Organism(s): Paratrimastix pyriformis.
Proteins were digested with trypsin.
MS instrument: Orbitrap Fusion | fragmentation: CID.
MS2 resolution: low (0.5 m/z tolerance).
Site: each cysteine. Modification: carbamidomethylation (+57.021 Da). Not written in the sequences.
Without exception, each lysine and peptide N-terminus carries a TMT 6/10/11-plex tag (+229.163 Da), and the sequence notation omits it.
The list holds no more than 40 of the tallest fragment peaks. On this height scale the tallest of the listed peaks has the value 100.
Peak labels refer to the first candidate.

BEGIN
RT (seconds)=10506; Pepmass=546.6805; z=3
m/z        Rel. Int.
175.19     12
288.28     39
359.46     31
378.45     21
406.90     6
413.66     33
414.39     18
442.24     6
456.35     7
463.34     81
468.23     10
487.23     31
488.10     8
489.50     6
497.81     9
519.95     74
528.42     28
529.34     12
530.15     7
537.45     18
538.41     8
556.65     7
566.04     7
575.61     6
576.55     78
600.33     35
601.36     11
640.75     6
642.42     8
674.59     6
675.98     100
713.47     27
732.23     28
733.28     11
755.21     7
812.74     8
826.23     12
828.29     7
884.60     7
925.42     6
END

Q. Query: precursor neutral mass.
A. The m/z less the proton mass (1.00728), all multiplied by 3, is 1637.020 Da.

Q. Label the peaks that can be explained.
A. 175.19 y1 | 288.28 y2 | 359.46 y3 | 487.23 y4 | 600.33 y5 | 713.47 y6 | 812.74 y7 | 406.90 y7²⁺ | 442.24 y8²⁺ | 642.42 b5 | 378.45 b6²⁺ | 413.66 b7²⁺ | 925.42 b8 | 463.34 b8²⁺ | 519.95 b9²⁺ | 576.55 b10²⁺ | 640.75 b11²⁺ | 675.98 b12²⁺ | 488.10 y4 isotope | 601.36 y5 isotope

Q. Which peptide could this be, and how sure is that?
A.
- NAVGALAVLLQALR - 99%

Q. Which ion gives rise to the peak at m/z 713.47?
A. m/z 713.47, ion y6, the last 6 residues (LLQALR), charge 1+.

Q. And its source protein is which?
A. Myotubularin-related protein 2 (PAPYR_3456, A0ABQ8UMM0), residues 1148 to 1161.